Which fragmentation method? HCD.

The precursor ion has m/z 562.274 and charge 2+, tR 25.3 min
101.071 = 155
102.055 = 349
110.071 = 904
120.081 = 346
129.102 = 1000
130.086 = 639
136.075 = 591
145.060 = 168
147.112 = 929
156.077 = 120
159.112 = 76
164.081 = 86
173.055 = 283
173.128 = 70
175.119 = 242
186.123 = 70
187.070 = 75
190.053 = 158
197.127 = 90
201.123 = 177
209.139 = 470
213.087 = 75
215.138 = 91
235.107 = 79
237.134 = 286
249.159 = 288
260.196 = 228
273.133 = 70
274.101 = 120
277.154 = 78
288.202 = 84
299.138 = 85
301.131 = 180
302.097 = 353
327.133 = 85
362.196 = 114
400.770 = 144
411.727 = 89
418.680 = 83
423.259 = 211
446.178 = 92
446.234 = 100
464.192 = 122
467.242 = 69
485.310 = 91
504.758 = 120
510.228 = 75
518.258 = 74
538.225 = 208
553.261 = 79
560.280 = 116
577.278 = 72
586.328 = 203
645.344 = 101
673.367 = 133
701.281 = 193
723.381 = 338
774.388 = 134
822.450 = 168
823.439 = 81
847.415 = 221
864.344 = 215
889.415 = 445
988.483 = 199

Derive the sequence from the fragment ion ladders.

Converting the precursor at m/z 562.274 (2+) to neutral mass gives 1122.533 Da.

y series | from C-terminus | start H2O + H+ (19.018):
y1 147.112: +128.094 = K
y2 260.196: +113.084 = L/I
y3 423.259: +163.063 = Y
y4 586.328: +163.069 = Y
y5 723.381: +137.053 = H
y6 822.450: +99.069 = V
Delta (MH+ - last y): 301.09 = maybe D + W; order not shown

b series | from N-terminus | start H+ (1.007):
b2 173.055: +172.048 = maybe D + G; order not shown
b3 302.097: +129.042 = E
b5 538.225: +236.128 = maybe H + V; order not shown
b6 701.281: +163.056 = Y
b7 864.344: +163.063 = Y
The whole peptide (MH+ - H2O) lies 241.19 above the last b ion, matching maybe K + L/I; order not shown

Sequence with mass gaps: {172.048}EVHYYLK. Read L as L or I.

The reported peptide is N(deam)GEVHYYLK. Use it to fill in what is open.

172.048: N(deam)G, 172.048 by calculation
The whole peptide comes to 1122.535 Da, against 1122.533 measured.

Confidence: confident
Annotated peaks: y1 = 147.112 | y2 = 260.196 | y3 = 423.259 | y4 = 586.328 | y5 = 723.381 | y5++ = 362.196 | y6 = 822.450 | y6++ = 411.727 | y8++ = 504.758 | b2 = 173.055 | b3 = 302.097 | b5 = 538.225 | b6 = 701.281 | b7 = 864.344 | y1-H2O = 129.102 | y1-NH3 = 130.086 | y7-H2O++ = 467.242 | a2 = 145.060 | a3 = 274.101 | a5 = 510.228 | parent-H2O++ = 553.261 | int GE = 187.070 | int VH-CO = 209.139 | int VH = 237.134 | int YL-CO = 249.159 | int HY-CO = 273.133 | int YL = 277.154 | int YY-CO = 299.138 | int HY = 301.131 | int YY = 327.133 | int HYY = 464.192 | int HYYL = 577.278 | immonium E = 102.055 | immonium H = 110.071 | immonium Y = 136.075